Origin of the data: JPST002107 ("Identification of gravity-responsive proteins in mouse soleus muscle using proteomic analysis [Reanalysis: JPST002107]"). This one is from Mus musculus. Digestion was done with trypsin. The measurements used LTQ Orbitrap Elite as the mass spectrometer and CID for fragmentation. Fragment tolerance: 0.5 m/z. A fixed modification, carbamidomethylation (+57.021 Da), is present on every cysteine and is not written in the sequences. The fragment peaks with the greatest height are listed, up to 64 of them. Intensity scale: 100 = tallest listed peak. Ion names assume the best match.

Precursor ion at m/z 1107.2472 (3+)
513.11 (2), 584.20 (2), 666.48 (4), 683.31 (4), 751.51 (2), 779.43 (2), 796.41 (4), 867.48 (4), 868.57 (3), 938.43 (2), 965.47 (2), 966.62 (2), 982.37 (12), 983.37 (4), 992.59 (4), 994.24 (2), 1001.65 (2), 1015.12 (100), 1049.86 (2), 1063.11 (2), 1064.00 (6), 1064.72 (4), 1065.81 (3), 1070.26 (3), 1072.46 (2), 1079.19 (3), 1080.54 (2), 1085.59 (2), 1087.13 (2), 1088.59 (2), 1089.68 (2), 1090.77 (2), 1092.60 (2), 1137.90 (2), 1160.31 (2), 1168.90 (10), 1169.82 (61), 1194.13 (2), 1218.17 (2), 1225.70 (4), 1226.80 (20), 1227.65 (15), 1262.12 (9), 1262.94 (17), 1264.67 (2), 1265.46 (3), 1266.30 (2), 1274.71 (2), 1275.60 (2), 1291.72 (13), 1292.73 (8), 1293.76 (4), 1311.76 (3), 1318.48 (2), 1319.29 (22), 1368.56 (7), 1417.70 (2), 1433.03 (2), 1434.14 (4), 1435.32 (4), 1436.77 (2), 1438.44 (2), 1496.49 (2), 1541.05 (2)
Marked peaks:
y17++ 1015.12
y18++ 1064.72
y20++ 1169.82
y21++ 1226.80
y22++ 1262.94
y23++ 1319.29
b5 584.20
b6 683.31
b7 796.41
b8 867.48
b9 982.37
b12 1291.72
b8 M+1 868.57
b9 M+1 983.37
b12 M+1 1292.73
Possible identities:
* LVNQEVLADPLVPPQ[Deamidated]LTIKDFYM[Oxidation]TDSISR	40%
Precursor neutral mass: 3318.720 Da